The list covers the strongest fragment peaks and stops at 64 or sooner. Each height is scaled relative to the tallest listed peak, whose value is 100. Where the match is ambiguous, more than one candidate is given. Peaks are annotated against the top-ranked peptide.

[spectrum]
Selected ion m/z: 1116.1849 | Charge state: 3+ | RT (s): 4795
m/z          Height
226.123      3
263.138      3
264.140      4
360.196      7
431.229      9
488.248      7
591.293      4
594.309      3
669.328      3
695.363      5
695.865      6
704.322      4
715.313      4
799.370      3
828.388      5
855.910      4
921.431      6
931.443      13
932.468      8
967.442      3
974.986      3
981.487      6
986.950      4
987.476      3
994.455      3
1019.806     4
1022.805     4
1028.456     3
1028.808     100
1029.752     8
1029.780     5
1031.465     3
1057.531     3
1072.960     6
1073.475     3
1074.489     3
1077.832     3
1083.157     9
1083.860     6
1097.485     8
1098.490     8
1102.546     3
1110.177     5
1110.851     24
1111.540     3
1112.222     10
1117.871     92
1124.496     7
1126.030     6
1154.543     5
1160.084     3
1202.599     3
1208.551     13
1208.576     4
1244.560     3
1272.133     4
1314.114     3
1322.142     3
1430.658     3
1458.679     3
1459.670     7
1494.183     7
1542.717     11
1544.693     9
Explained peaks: y6 at 715.313; y7 at 828.388; y10 at 1097.485; y11 at 1244.560; y17++ at 986.950; y19++ at 1072.960; y22++ at 1208.551; y27++ at 1458.679; y28++ at 1494.183; y29++ at 1542.717; y29+++ at 1028.808; y30+++ at 1083.157; b2 at 263.138; b3 at 360.196; b4 at 431.229; b5 at 488.248; b7 at 704.322; b9 at 931.443; b12 at 1202.599; b18-NH3++ at 921.431; parent-H2O+++ at 1110.177; y10 isotope at 1098.490
Peptide call: VYPAGTDQVGLTGDSPYHIMFGPDIC[Carbamidomethyl]GYSTK
How sure: 90%
PTMs: carbamidomethylation on C26
Chemical formula: C149H220N36O48S2
Theoretical neutral mass: 3345.5322 Da
Explained intensity: 45%
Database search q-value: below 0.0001
Observed mass: 3345.533 Da
Stretches of unproven order: T6-D7, Q8-V9, G10-T12, G13-D14, S15-M20, G22-D24, C26-K31

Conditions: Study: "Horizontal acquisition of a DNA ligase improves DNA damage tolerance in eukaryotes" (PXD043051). Sample from Adineta vaga. Experimental condition: material: whole animal soluble protein extract. Digestion enzyme: trypsin. MS instrument: timsTOF Pro.